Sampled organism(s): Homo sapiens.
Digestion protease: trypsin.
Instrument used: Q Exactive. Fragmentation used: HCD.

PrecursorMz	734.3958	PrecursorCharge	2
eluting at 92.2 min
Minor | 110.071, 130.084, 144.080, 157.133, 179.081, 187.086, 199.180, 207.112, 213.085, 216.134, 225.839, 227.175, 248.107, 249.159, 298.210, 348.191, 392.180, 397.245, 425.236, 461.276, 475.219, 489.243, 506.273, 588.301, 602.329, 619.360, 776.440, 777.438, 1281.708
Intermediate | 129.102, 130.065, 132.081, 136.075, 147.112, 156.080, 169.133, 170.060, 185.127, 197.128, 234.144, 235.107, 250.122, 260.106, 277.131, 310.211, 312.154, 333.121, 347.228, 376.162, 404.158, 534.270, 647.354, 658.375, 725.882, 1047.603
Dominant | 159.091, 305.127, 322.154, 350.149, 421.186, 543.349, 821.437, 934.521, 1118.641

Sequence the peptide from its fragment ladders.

Given a precursor m/z of 734.3958 and a charge of 2+, the neutral mass equals 1466.777 Da.

y series read C-terminus first; origin at water plus a proton (19.018):
y1 147.112: +128.094 = K
y2 234.144: +87.032 = S
y3 347.228: +113.084 = L/I
y5 543.349: +196.121 = possibly P + V
y6 658.375: +115.026 = D
y7 821.437: +163.062 = Y
y8 934.521: +113.084 = L/I
y9 1047.603: +113.082 = L/I
y10 1118.641: +71.038 = A
y11 1281.708: +163.067 = Y
The whole peptide (MH+) lies 186.08 above the last y ion, matching W

The b ladder begins at 1.007 (a proton) and is read from the N-terminus:
b2 350.149: +349.142 = possibly W + Y
b3 421.186: +71.037 = A
b4 534.270: +113.084 = L/I
b5 647.354: +113.084 = L/I

From these steps alone: WYALLYD[196.121 Da]LSK. Any L could be I.

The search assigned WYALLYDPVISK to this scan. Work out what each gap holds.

The gap of 196.121 is PV, calculated 196.121.
The peptide's calculated mass is 1466.781 Da.

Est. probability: 0.99
Peak identities: 322.154 = a2 | 159.091 = imm(W) | 350.149 = b2 | 821.437 = y7 | 543.349 = y5 | 1118.641 = y10 | 421.186 = b3 | 934.521 = y8 | 234.144 = y2 | 197.128 = internal-PV | 1047.603 = y9 | 169.133 = internal-PV-CO | 347.228 = y3 | 534.270 = b4 | 136.075 = imm(Y) | 658.375 = y6 | 725.882 = precursor-NH3(2+) | 647.354 = b5 | 147.112 = y1 | 129.102 = y1-H2O | 185.127 = internal-AL | 312.154 = internal-DPV | 310.211 = internal-PVI | 235.107 = internal-YA | 348.191 = internal-YAL | 506.273 = a4 | 157.133 = internal-AL-CO | 619.360 = a5 | 392.180 = internal-LYD | 1281.708 = y11 | 199.180 = internal-LL-CO | 227.175 = internal-LL | 298.210 = internal-ALL | 216.134 = y2-H2O | 475.219 = internal-YDPV | 397.245 = internal-PVIS | 461.276 = internal-YALL | 130.084 = y1-NH3 | 425.236 = internal-DPVI | 207.112 = internal-YA-CO | 213.085 = internal-DP